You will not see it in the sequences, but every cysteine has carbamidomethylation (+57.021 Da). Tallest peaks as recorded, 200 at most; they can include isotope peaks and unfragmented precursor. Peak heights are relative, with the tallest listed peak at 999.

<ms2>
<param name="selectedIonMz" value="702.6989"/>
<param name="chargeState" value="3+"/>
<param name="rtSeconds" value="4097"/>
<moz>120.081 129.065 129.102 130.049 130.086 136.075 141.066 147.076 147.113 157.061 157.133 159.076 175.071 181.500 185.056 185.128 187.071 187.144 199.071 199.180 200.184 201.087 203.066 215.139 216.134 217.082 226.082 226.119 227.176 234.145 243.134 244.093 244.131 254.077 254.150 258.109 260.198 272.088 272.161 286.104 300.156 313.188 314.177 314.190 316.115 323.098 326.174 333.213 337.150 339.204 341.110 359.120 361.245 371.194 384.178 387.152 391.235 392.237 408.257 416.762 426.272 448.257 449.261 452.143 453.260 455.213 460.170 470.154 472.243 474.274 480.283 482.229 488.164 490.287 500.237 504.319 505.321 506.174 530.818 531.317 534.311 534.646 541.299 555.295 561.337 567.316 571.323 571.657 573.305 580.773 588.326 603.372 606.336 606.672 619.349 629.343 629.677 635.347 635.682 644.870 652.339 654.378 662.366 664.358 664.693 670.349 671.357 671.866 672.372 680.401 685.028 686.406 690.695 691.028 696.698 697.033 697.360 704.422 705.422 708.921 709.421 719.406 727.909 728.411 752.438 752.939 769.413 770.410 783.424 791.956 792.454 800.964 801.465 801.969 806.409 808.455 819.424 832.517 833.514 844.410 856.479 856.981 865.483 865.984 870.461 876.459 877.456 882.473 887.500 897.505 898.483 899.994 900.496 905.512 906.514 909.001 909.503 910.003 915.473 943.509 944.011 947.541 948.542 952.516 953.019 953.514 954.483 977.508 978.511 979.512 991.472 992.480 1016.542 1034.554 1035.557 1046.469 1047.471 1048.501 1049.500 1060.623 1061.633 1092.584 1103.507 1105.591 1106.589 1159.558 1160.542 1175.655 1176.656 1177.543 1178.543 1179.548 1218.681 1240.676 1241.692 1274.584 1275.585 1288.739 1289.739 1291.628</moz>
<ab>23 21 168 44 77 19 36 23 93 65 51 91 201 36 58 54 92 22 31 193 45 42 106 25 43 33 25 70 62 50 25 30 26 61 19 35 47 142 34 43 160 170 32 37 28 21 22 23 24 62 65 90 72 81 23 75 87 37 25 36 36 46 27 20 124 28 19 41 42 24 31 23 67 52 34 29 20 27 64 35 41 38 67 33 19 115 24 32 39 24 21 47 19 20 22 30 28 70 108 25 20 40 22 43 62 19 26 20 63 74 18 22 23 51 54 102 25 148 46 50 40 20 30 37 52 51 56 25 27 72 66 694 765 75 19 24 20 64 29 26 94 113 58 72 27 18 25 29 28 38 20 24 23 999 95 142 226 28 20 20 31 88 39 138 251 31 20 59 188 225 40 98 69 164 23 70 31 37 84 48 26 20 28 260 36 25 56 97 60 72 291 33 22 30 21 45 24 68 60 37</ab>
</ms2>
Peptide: DSSSEPSKLDLDKTIETLK
Chance of being right: 0.99
Modified residues: none; Formula: C89H152N22O36; Matched intensity: 48%; Cleavages seen: 18 of 18; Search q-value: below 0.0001; Neutral mass: 2105.075 Da; Order not shown by the fragments: none
What each peak is:
ion	m/z
y1-H2O	129.102
y1-NH3	130.086
y1	147.113
a2	175.071
b2-H2O	185.056
b2	203.066
y2	260.198
b3-H2O	272.088
int. PSK	313.188
int. PSK 13C	314.190
b4-H2O	359.120
y3	361.245
y7(2+)	416.762
int. PSKL	426.272
int. DLDK	472.243
y8(2+)	474.274
b5-H2O	488.164
y4	490.287
b5	506.174
y9(2+)	530.818
y9(2+) 13C	531.317
int. PSKLD	541.299
y10(2+)	588.326
y5	603.372
y16(3+)	606.336
y16(3+) 13C	606.672
y17(3+)	635.347
y17(3+) 13C	635.682
y11(2+)	644.870
y18(3+)	664.358
y18(3+) 13C	664.693
y6-H2O	686.406
precursor-H2O(3+)	696.698
precursor-H2O(3+) 13C	697.033
y6	704.422
y6 13C	705.422
y12(2+)	708.921
y12(2+) 13C	709.421
y13(2+)	752.438
y13(2+) 13C	752.939
y14-H2O(2+)	791.956
y14-H2O(2+) 13C	792.454
y14(2+)	800.964
y14(2+) 13C	801.465
y14(2+) 13C2	801.969
y7	832.517
y7 13C	833.514
y15-H2O(2+)	856.479
y15-H2O(2+) 13C	856.981
y15(2+)	865.483
y15(2+) 13C	865.984
y16-H2O(2+)	899.994
y16-H2O(2+) 13C	900.496
y16(2+)	909.001
y16(2+) 13C	909.503
y16(2+) 13C2	910.003
y17-H2O(2+)	943.509
y17-NH3(2+)	944.011
y8	947.541
y8 13C	948.542
y17(2+)	952.516
y17(2+) 13C	953.019
y17(2+) 13C2	953.514
b10	1046.469
b10 13C	1047.471
y9	1060.623
y9 13C	1061.633
b11	1159.558
y10	1175.655
y10 13C	1176.656
b12	1274.584
b12 13C	1275.585
y11	1288.739
y11 13C	1289.739
Probable second peptide in the scan: GEIAEPQISFVSK/2 at m/z 702.87, with b2 187.071, y2 234.145, b3 300.156, y3 333.213, b4 371.194, y4 480.283, b5 500.237, y5 567.316, y6 680.401, y7 808.455, y8 905.512, y9 1034.554, y10 1105.591, y11 1218.681

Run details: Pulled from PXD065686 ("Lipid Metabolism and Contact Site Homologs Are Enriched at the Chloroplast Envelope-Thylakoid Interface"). This one is from Lathyrus oleraceus. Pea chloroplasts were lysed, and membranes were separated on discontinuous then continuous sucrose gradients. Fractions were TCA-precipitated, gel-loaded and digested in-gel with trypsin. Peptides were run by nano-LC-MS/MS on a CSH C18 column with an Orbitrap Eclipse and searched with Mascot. Experimental condition: material: chloroplast membrane fraction; extract: sucrose gradient membrane fraction, in-gel tryptic digest. The proteins had been digested by trypsin. Mass spectrometer: Orbitrap Eclipse.